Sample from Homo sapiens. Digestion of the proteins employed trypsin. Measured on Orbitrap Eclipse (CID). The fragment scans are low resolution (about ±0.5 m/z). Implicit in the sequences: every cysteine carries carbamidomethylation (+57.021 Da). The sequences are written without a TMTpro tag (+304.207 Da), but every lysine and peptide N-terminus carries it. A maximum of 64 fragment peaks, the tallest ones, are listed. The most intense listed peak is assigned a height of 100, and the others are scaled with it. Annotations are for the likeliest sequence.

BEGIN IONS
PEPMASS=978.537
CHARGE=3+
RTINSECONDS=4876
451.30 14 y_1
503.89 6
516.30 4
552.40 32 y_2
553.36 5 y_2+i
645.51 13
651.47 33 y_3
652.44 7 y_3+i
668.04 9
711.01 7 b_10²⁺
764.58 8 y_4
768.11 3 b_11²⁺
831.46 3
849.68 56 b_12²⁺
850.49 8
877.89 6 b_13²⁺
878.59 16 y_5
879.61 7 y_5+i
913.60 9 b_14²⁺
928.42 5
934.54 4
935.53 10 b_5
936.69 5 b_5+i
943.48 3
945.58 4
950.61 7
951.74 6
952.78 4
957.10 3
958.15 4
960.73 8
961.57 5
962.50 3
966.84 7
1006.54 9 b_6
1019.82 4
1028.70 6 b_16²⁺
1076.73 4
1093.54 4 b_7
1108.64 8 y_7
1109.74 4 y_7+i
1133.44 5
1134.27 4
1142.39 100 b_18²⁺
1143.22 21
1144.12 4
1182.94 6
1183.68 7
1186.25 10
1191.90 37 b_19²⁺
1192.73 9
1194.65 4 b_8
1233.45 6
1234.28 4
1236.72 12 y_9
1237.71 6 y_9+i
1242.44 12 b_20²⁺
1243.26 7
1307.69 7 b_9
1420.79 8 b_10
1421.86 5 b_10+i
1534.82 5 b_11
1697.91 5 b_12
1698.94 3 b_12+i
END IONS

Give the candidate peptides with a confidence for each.
NQM[+15.9949]QIASTLLNYGAETNIVTK
Conf.: near certain, 99%

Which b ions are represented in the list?
b5, b6, b7, b8, b9, b10, b11, b12, b13, b14, b16, b18, b19 and b20.

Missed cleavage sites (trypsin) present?
Count: 0.

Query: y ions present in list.
y1, y2, y3, y4, y5, y7 and y9.